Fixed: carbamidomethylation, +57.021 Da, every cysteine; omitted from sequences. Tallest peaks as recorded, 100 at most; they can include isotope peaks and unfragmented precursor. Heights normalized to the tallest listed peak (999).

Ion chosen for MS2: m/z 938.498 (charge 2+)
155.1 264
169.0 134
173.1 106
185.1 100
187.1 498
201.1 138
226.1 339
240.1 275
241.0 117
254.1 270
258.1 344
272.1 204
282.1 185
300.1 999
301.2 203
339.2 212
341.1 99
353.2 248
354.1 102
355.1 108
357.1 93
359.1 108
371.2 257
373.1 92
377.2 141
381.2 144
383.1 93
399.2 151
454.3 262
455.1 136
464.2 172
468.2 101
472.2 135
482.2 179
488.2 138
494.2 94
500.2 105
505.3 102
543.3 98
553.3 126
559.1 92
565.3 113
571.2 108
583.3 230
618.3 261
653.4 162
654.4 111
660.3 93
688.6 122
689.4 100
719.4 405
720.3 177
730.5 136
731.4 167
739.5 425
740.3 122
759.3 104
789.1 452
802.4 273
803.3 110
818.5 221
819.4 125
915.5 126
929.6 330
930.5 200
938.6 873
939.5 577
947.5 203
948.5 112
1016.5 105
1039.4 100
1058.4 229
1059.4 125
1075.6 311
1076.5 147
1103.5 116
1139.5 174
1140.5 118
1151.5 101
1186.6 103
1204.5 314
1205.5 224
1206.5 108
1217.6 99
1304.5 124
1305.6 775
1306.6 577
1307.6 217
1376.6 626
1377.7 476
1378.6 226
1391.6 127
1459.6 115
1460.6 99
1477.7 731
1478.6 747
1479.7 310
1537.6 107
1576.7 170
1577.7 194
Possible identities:
1. EGIVTATEQEVK(+8.01)EDIAK(+8.01) | secure
Protein: Heat shock protein 75 kDa, mitochondrial (TRAP1, Q12931) | Protein's organism: Homo sapiens | Observed mass: 1874.981 Da | Order taken from the database: E1-G2
Identified fragments:
b3	300.1
y11	1305.6
y13 13C	1478.6
y13	1477.7
y12	1376.6
y11 13C	1306.6
b2	187.1
y12 13C	1377.7
y14^2	789.1
y13^2	739.5
y6	719.4
y2	226.1
prec-H2O^2	929.6
y10	1204.5
y9	1075.6
y1	155.1
y4	454.3
a4	371.2
y5	583.3
b10	1058.4
y10 13C	1205.5
y7	818.5
y3	339.2
a3	272.1
y8	947.5
y14 13C	1577.7
b3-H2O	282.1
b5-H2O	482.2
y6 13C	720.3
b11-H2O	1139.5
y14	1576.7
y11^2	653.4
b4	399.2
y9 13C	1076.5
b4-H2O	381.2
a5	472.2
b2-H2O	169.0
b6-H2O	553.3
y7 13C	819.4
b10 13C	1059.4
y5-H2O	565.3
y8 13C	948.5
b6	571.2
b5	500.2
y10-H2O	1186.6
a6	543.3

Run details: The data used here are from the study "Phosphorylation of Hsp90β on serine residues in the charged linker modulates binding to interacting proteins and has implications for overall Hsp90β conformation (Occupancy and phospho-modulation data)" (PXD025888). Species: Homo sapiens. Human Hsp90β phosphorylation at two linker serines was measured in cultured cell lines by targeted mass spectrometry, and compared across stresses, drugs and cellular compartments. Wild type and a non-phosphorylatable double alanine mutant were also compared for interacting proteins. Acquired on Orbitrap Fusion. MS2 resolution: low (0.5 m/z tolerance).